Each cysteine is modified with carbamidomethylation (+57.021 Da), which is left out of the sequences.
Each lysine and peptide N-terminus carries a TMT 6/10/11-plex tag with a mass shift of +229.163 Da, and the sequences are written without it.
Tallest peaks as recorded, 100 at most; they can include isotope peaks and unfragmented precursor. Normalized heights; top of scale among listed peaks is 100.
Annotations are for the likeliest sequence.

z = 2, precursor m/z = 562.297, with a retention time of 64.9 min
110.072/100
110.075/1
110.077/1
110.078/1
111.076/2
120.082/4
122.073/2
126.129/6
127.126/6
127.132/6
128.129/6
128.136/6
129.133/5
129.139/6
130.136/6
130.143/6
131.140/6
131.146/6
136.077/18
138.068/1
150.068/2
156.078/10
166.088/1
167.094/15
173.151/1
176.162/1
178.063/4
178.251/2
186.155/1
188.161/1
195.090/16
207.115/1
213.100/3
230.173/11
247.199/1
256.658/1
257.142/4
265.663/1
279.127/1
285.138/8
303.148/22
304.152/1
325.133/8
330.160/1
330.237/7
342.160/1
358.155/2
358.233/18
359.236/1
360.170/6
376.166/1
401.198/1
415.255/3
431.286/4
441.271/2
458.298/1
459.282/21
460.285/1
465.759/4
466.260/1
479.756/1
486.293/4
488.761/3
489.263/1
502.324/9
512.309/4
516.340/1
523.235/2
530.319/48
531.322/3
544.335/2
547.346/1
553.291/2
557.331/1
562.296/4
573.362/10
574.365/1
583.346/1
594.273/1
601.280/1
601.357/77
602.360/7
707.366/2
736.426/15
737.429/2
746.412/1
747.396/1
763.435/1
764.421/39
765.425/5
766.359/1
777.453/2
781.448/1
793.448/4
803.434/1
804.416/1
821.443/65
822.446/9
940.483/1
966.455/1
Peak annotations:
  166.088 y(1) +F
  303.148 y(2) +H
  360.170 y(3) +G
  523.235 y(4) +Y
  594.273 y(5) +A
  766.359 y(7) +TA
  358.233 b(1) +Q
  459.282 b(2) +T
  530.319 b(3) +A
  601.357 b(4) +A
  764.421 b(5) +Y
  821.443 b(6) +G
  479.756 b(7)^2+ +H
  285.138 y(2)-H2O
  342.160 y(3)-H2O
  441.271 b(2)-H2O
  512.309 b(3)-H2O
  583.346 b(4)-H2O
  746.412 b(5)-H2O
  747.396 b(5)-NH3
  803.434 b(6)-H2O
  804.416 b(6)-NH3
  330.237 a(1)
  431.286 a(2)
  502.324 a(3)
  573.362 a(4)
  736.426 a(5)
  793.448 a(6)
  553.291 precursor-H2O^2+
  562.296 precursor^2+
  167.094 int(GH-CO)
  195.090 int(GH)
  358.155 int(YGH)
  110.072 immonium H
  120.082 immonium F
  136.077 immonium Y
  230.173 tag ion
  126.129 reporter
  127.126 reporter
  127.132 reporter
  128.129 reporter
  128.136 reporter
  129.133 reporter
  129.139 reporter
  130.136 reporter
  130.143 reporter
  131.140 reporter
  131.146 reporter
  304.152 y(2) isotope
  359.236 b(1) isotope
  460.285 b(2) isotope
  531.322 b(3) isotope
  574.365 a(4) isotope
  602.360 b(4) isotope
  737.429 a(5) isotope
  765.425 b(5) isotope
  822.446 b(6) isotope
Hits:
#1 QTAAYGHF, probability 0.99
Explained intensity: 88%
Bonds covered: 7 of 7
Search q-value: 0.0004
Source protein: S-adenosylmethionine synthase (metK, B8FSB9)
Position in protein: 365-372
Precursor neutral mass: 1122.579 Da

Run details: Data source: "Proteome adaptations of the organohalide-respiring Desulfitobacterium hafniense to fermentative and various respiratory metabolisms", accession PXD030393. Origin (species): Desulfitobacterium hafniense DCB-2. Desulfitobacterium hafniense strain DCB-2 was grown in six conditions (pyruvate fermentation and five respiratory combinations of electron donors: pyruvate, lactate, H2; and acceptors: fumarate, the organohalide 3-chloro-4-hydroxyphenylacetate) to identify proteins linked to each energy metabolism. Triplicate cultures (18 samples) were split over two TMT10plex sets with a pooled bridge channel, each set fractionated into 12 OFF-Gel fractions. The sample: strain: DCB-2; material: cells; extract: OFF-Gel peptide fraction; fraction: 10. Protein digestion was performed with trypsin. Data were collected with HCD fragmentation on Orbitrap Fusion Lumos.